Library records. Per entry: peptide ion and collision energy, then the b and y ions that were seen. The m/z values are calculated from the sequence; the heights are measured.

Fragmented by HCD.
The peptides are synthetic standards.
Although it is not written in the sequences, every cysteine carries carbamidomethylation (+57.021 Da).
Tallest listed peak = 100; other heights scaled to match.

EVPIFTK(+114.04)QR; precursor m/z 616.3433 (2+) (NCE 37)
175.1190[15] (y1) | 229.1183[5] (b2) | 303.1775[3] (y2) | 465.2582[2] (b7^2) | 502.2878[7] (y7^2) | 545.3154[9] (y3) |
646.3631[25] (y4) | 793.4315[100] (y5) | 906.5156[27] (y6) | 1003.5684[39] (y7)

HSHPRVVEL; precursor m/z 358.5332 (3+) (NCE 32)
132.1019[55] (y1) | 181.5822[22] (b3^2) | 225.0982[62] (b2) | 308.1591[100] (b5^2) | 308.1949[4] (y5^2) | 357.6934[47] (b6^2) |
362.1571[9] (b3) | 407.2275[29] (b7^2) | 471.7488[7] (b8^2) | 615.3110[3] (b5) | 712.4352[7] (y6) | 714.3794[9] (b6) |
813.4478[3] (b7)

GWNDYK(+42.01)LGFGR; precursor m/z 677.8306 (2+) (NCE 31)
175.1190[7] (y1) | 232.1404[24] (y2) | 244.1080[71] (b2) | 358.1510[7] (b3) | 379.2088[15] (y3) | 436.2303[100] (y4) |
441.7452[5] (y7^2) | 473.1779[10] (b4) | 549.3143[91] (y5) | 556.2802[2] (y9^2) | 636.2413[4] (b5) | 719.4199[75] (y6) |
806.3468[3] (b6) | 882.4832[65] (y7) | 997.5101[61] (y8) | 1111.5531[92] (y9)

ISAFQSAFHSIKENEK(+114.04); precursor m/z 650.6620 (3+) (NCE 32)
131.0815[6] (y1^2) | 201.1234[47] (b2) | 261.1557[52] (y1) | 272.1605[6] (b3) | 390.1983[12] (y2) | 504.2412[16] (y3) |
549.7805[12] (y8^2) | 623.3148[5] (y9^2) | 633.2839[11] (y4) | 658.8333[5] (y10^2) | 702.3493[35] (y11^2) | 761.3788[35] (y5) |
766.3786[20] (y12^2) | 839.9128[43] (y13^2) | 874.4629[31] (y6) | 875.4314[53] (y14^2) | 918.9474[100] (y15^2) | 961.4949[36] (y7) |
989.4839[4] (b9) | 1076.5160[6] (b10) | 1098.5538[34] (y8) | 1245.6222[22] (y9) | 1403.6914[16] (y11)

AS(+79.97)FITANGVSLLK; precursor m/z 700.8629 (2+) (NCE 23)
147.1128[14] (y1) | 239.0428[3] (b2) | 260.1969[7] (y2) | 373.2809[5] (y3) | 386.1112[5] (b3) | 460.3130[20] (y4) |
499.1952[17] (b4) | 508.3109[3] (y10^2) | 559.3813[4] (y5) | 581.8452[3] (y11^2) | 600.2429[3] (b5) | 616.4028[13] (y6) |
730.4457[31] (y7) | 801.4828[37] (y8) | 902.5306[100] (y9) | 1015.6146[17] (y10) | 1162.6830[4] (y11) | 1254.6130[2] (b12)

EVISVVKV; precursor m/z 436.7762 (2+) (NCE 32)
118.0863[9] (y1) | 229.1183[35] (b2) | 246.1812[99] (y2) | 322.7207[4] (y6^2) | 342.2024[2] (b3) | 345.2496[48] (y3) |
429.2344[1] (b4) | 444.3181[21] (y4) | 531.3501[100] (y5) | 644.4341[34] (y6) | 743.5026[1] (y7)